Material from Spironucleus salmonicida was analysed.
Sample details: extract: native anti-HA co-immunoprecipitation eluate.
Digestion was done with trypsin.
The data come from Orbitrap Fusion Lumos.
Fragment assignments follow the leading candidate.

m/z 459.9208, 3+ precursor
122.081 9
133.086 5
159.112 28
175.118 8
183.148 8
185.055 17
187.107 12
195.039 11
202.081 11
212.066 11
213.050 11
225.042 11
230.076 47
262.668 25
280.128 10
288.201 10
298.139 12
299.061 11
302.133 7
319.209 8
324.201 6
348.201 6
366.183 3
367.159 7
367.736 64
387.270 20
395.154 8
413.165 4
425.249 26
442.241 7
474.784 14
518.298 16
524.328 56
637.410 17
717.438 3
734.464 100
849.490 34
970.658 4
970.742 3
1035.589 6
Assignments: 159.112 is int SV-CO | 175.118 is y1 | 187.107 is int SV | 202.081 is a2 | 212.066 is b2-H2O | 213.050 is b2-NH3 | 230.076 is b2 | 262.668 is y4^2 | 288.201 is y2 | 302.133 is int SVD | 319.209 is y5^2 | 348.201 is int PLH | 367.736 is y6^2 | 387.270 is y3 | 413.165 is b4-NH3 | 425.249 is y7^2 | 474.784 is y8^2 | 518.298 is y9^2 | 524.328 is y4 | 637.410 is y5 | 717.438 is y6-NH3 | 734.464 is y6 | 849.490 is y7 | 1035.589 is y9
Potential peptides:
- DNLSVDPLHVLR: very strong, 99%
Modifications: none; Elemental formula: C60H100N18O19; Monoisotopic mass: 1376.7412 Da; Error: -0.5 ppm; Bond coverage: 10 of 11; Protein match: Clathrin heavy chain (SS50377_14164, V6LQ88); Residues: 1636-1647; Neutral mass: 1376.741 Da; Order taken from the database: D1-N2